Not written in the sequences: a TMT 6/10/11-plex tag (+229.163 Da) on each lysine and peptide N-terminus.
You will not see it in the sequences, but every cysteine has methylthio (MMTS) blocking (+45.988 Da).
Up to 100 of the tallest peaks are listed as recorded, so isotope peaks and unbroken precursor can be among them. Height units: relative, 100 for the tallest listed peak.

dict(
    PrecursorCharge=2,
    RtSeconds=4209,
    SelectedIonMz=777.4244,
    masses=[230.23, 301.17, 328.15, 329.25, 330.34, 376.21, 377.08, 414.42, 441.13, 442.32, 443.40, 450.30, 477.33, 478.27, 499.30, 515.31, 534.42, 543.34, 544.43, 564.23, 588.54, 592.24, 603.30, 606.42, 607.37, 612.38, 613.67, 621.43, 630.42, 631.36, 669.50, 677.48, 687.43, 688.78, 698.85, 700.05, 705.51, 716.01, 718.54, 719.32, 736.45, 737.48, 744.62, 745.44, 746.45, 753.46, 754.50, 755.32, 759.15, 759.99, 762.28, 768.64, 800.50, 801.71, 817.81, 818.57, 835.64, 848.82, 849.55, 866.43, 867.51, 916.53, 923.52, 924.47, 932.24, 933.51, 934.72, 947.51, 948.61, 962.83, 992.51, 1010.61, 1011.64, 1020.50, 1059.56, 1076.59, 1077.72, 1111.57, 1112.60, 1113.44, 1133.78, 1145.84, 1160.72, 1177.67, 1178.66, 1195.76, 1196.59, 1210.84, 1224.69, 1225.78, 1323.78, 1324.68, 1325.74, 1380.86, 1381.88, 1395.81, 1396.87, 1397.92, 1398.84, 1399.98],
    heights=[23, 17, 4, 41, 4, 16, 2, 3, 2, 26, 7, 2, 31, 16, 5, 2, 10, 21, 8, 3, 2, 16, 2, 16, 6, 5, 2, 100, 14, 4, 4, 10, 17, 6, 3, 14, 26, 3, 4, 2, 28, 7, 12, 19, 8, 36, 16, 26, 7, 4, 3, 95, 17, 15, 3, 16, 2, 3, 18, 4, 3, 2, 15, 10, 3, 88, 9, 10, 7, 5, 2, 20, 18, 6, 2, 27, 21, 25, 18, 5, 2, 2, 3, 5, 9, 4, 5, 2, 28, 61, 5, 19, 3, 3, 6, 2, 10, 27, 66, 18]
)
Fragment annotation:
376.21,y1 +K
477.33,y2 +T
534.42,y3 +G
621.43,y4 +S
736.45,y5 +D
849.55,y6 +I
1076.59,y8 +NL
1225.78,y9 +C
329.25,b1 +V
478.27,b2 +C
592.24,b3 +N
705.51,b4 +L
818.57,b5 +I
933.51,b6 +D
1020.50,b7 +S
1178.66,b9 +GT
687.43,b4-H2O
800.50,b5-H2O
916.53,b6-NH3
1160.72,b9-H2O
301.17,a1
450.30,a2
564.23,a3
677.48,a4
992.51,a7
768.64,precursor-H2O 2+
377.08,y1 13C
737.48,y5 13C
1077.72,y8 13C
Call: VCNLIDSGTK
Chance of being right: 0.99
Mods: only the fixed ones; Theoretical neutral mass: 1552.8359 Da; Mass error: -1.1 ppm; Backbone bonds with an ion: 9 of 9; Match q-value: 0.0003; Source protein: Methylmalonate-semialdehyde/malonate-semialdehyde dehydrogenase [acylating], mitochondrial (ALDH6A1, Q02252); Protein's organism: Homo sapiens; Neutral mass: 1552.834 Da; Order not fixed by the main ion series: none

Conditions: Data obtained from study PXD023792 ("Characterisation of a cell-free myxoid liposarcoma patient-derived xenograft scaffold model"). In terms of species, the sample is from Homo sapiens. Sample conditions: material: decellularised tumour scaffold; clinical group: myxoid liposarcoma. The peptides come from proteins digested with trypsin. Instrument used: Orbitrap Fusion. Fragmentation used: CID. Low-resolution MS/MS; allow 0.5 m/z on fragment masses.